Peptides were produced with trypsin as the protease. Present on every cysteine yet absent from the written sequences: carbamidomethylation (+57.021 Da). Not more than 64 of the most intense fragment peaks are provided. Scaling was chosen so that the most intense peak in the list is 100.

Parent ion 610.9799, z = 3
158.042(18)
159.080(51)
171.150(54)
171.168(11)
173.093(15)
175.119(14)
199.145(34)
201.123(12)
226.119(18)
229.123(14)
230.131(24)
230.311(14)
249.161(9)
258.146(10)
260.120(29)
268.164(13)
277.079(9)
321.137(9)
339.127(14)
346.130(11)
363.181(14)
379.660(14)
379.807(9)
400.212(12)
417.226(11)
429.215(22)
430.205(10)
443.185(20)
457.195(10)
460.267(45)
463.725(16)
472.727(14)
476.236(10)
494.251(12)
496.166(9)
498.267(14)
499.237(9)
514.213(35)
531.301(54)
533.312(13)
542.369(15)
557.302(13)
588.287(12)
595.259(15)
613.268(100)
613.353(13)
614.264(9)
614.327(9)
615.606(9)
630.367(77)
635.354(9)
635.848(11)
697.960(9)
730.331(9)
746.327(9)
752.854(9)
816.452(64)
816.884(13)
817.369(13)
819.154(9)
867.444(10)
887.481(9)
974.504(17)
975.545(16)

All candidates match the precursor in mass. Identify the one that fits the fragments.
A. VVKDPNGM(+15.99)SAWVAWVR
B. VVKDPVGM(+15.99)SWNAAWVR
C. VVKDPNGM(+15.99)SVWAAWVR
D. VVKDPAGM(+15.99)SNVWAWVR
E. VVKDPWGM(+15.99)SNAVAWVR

The peptide is VVKDPNGM(+15.99)SAWVAWVR (A).

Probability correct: 0.98
Explained peaks:
171.150 → a2
175.119 → y1
199.145 → b2
400.212 → y6-NH3²⁺
429.215 → b8²⁺
460.267 → y3
463.725 → b9-H2O²⁺
472.727 → b9²⁺
499.237 → b10-H2O²⁺
531.301 → y4
613.353 → y5-NH3
630.367 → y5
635.354 → b6-H2O
752.854 → y13²⁺
816.452 → y6
887.481 → y7
974.504 → y8